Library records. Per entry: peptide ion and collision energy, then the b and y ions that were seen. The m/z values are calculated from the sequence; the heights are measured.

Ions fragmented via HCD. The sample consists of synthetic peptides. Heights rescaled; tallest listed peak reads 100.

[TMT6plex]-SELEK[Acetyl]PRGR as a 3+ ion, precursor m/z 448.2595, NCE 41
| 175.119 | 27 | = y1,
| 232.140 | 19 | = y2,
| 317.202 | 16 | = b1,
| 328.204 | 71 | = y5(2+),
| 392.725 | 6 | = y6(2+),
| 446.245 | 100 | = b2,
| 449.267 | 34 | = y7(2+),
| 485.294 | 13 | = y4,
| 513.788 | 11 | = y8(2+),
| 556.319 | 5 | = b7(2+),
| 559.329 | 49 | = b3,
| 655.400 | 9 | = y5,
| 688.371 | 49 | = b4,
| 784.442 | 7 | = y6

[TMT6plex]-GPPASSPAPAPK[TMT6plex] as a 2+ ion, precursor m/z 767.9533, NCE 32
| 287.192 | 24 | = b1,
| 376.276 | 4 | = y1,
| 384.244 | 9 | = b2,
| 473.328 | 100 | = y2,
| 544.366 | 4 | = y3,
| 552.334 | 14 | = b4,
| 576.335 | 3 | = y10(2+),
| 624.861 | 66 | = y11(2+),
| 639.366 | 18 | = b5,
| 641.418 | 55 | = y4,
| 712.456 | 5 | = y5,
| 726.398 | 36 | = b6,
| 809.508 | 37 | = y6,
| 894.488 | 36 | = b8,
| 896.540 | 12 | = y7,
| 983.572 | 10 | = y8,
| 991.541 | 2 | = b9,
| 1054.609 | 3 | = y9,
| 1062.578 | 39 | = b10,
| 1151.662 | 8 | = y10,
| 1248.715 | 12 | = y11

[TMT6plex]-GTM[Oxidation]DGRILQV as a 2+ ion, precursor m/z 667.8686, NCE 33
| 246.145 | 8 | = y2,
| 432.216 | 17 | = b6(2+),
| 609.329 | 25 | = b9(2+),
| 650.302 | 42 | = b4,
| 685.436 | 100 | = y6

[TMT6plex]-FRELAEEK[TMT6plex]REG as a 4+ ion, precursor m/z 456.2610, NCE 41
| 267.173 | 43 | = b2(2+),
| 331.695 | 26 | = b3(2+),
| 359.724 | 56 | = y4(2+),
| 361.183 | 8 | = y3,
| 377.239 | 32 | = b1,
| 388.237 | 17 | = b4(2+),
| 423.755 | 28 | = b5(2+),
| 424.245 | 42 | = y5(2+),
| 482.602 | 7 | = y10(3+),
| 487.954 | 25 | = b8(3+),
| 488.277 | 59 | = b6(2+),
| 488.767 | 54 | = y6(2+),
| 524.285 | 100 | = y7(2+),
| 552.798 | 28 | = b7(2+),
| 580.827 | 38 | = y8(2+),
| 645.349 | 81 | = y9(2+),
| 662.382 | 6 | = b3